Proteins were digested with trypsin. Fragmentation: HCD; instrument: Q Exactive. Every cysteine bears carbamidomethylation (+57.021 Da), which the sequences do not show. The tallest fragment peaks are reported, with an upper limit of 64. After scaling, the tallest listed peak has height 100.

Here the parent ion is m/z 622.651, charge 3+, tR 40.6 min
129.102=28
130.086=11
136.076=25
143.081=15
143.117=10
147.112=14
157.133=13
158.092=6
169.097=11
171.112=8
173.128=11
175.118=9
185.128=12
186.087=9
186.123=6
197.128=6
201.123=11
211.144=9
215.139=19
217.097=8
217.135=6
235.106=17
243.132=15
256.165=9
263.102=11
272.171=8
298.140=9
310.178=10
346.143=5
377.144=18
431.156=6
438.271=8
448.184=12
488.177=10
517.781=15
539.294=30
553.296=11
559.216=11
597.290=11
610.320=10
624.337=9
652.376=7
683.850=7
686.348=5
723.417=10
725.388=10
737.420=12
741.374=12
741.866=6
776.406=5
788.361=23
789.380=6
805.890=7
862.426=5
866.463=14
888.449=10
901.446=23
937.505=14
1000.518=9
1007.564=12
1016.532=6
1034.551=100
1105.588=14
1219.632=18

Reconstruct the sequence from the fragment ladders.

Precursor (3+) at m/z 622.651: neutral mass 1864.931 Da.

y series, C-terminal end first, starting from the mass of water plus a proton (19.018):
y1 147.112: +128.094 = K
y2 310.178: +163.066 = Y
y3 438.271: +128.093 = K
y4 553.296: +115.025 = D
y5 624.337: +71.041 = A
y6 737.420: +113.083 = L/I
y7 866.463: +129.043 = E
y8 937.505: +71.042 = A
y9 1034.551: +97.046 = P
y10 1105.588: +71.037 = A
y11 1219.632: +114.044 = N
How far from the last y ion to MH+? 646.31 = an open gap

b series | from N-terminus | start H+ (1.007):
b2 143.081: +142.074 = perhaps A + A
b3 256.165: +113.084 = L/I

Across the two ladders, b 256.165 to the complement of y 1219.632: 391.15 = an open gap

Combined: [142.074]L[391.15]NAPAELADKYK. These steps give only the mass of each gap. Each L may be isoleucine.

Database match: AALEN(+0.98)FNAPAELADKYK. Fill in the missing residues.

The gap of 142.074 is AA, calculated 142.074.
The gap of 391.15 is EN(+0.98)F, calculated 391.138.
Total: 1864.921 Da calculated, 1864.931 Da from the precursor.

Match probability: 0.95
Fragment annotation: 129.10 y1-H2O, 130.09 y1-NH3, 136.08 imm(Y), 143.08 b2, 147.11 y1, 157.13 int(AL-CO), 158.09 int(NA-CO), 169.10 int(AP), 185.13 int(AL), 186.09 int(NA), 215.14 int(LE-CO), 235.11 int(N(+0.98)F-CO), 243.13 int(LE), 256.17 b3, 263.10 int(N(+0.98)F), 298.14 int(PAE), 310.18 y2, 377.14 int(N(+0.98)FN), 438.27 y3, 448.18 int(N(+0.98)FNA), 517.78 y9 2+, 553.30 y4, 597.29 int(PAELAD), 610.32 y11 2+, 624.34 y5, 683.85 y12 2+, 737.42 y6, 741.37 y13 2+, 805.89 y14 2+, 862.43 y15 2+, 866.46 y7, 937.51 y8, 1016.53 y9-H2O, 1034.55 y9, 1105.59 y10, 1219.63 y11